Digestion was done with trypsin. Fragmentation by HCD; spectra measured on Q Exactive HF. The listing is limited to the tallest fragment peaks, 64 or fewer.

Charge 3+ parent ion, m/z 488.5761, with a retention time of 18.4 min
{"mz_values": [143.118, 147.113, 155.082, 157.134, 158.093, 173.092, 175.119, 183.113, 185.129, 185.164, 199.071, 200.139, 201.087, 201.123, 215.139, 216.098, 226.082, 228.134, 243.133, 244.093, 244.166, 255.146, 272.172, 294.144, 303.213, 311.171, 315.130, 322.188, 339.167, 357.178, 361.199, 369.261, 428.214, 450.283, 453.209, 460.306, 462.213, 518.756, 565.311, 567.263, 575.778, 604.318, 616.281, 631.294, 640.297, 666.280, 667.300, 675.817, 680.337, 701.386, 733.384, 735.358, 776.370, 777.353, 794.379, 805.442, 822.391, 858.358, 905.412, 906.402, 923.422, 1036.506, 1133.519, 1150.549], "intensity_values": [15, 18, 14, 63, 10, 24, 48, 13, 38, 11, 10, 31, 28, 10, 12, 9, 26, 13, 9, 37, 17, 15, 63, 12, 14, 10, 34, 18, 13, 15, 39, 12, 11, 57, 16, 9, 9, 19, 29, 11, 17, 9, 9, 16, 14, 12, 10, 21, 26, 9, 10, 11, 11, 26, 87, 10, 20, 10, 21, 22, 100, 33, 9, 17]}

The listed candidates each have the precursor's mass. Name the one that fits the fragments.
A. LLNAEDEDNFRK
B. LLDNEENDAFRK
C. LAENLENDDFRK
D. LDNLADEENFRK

Answer: C
Totals of matched b and y ions: 6 for A, 4 for B, 16 for C and 4 for D.

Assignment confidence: confident, 99%
What each peak is: y(1) at 147.113, a(2) at 157.134, internal AE-28 at 173.092, b(2) at 185.129, internal NL-28 at 200.139, internal AE at 201.087, internal LE-28 at 215.139, internal EN-28 at 216.098, internal EN-18 at 226.082, internal NL at 228.134, internal LE at 243.133, internal EN at 244.093, y(2) at 303.213, internal AEN at 315.130, internal ENL-18 at 339.167, internal ENL at 357.178, b(4) at 428.214, y(3) at 450.283, y(7)-18^2+ at 453.209, y(7)^2+ at 462.213, y(8)^2+ at 518.756, y(4) at 565.311, y(9)-17^2+ at 567.263, y(9)^2+ at 575.778, y(10)-18^2+ at 631.294, y(10)^2+ at 640.297, y(11)-17^2+ at 667.300, y(11)^2+ at 675.817, y(5) at 680.337, y(6)-18 at 776.370, y(6)-17 at 777.353, y(6) at 794.379, y(7)-18 at 905.412, y(7)-17 at 906.402, y(7) at 923.422, y(8) at 1036.506, y(9)-17 at 1133.519, y(9) at 1150.549